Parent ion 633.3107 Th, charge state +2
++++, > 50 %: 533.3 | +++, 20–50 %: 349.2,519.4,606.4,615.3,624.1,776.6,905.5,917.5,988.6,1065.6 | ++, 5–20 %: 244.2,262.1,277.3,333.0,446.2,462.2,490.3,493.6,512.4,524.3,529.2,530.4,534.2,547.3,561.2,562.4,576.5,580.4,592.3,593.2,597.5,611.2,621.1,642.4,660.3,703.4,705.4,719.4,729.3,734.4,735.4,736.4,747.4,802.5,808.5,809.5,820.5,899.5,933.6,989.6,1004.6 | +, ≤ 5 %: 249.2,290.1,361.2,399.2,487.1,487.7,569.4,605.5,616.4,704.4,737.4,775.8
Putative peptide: SIC[+57.0215]EGLSGISSR (confidence 0.99)
Matched intensity: 58% | Backbone bonds with an ion: 8 of 11 | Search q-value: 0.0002 | From protein: L-arabinose isomerase (araA, P94523) | Protein positions: 33-44
Ion assignments: 244.2 = y(2)-H2O+; 262.1 = y(2)+; 349.2 = y(3)+; 361.2 = b(3)+; 462.2 = a(4)+ or y(4)+; 490.3 = b(4)+; 519.4 = y(5)+; 529.2 = b(5)-H2O+; 533.3 = y(10)++; 547.3 = b(5)+; 606.4 = y(6)+; 624.1 = p-H2O++; 642.4 = b(6)-H2O+; 660.3 = b(6)+; 719.4 = y(7)+; 729.3 = b(7)-H2O+; 747.4 = b(7)+; 776.6 = y(8)+; 899.5 = b(9)-H2O+; 905.5 = y(9)+; 917.5 = b(9)+; 1004.6 = b(10)+; 1065.6 = y(10)+

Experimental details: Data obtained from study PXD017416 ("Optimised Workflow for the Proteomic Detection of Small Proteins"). Sample species: Bacillus subtilis subsp. subtilis str. 168. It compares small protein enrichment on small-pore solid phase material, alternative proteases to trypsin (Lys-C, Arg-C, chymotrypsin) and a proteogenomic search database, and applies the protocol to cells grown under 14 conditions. The sample: strain: 168 trp+; material: cells; extract: trypsin digest; method: LTQ Orbitrap Elite, CID. Proteins were cut into peptides with trypsin. Fragmentation: CID. Fragment m/z values are accurate only to about 0.5.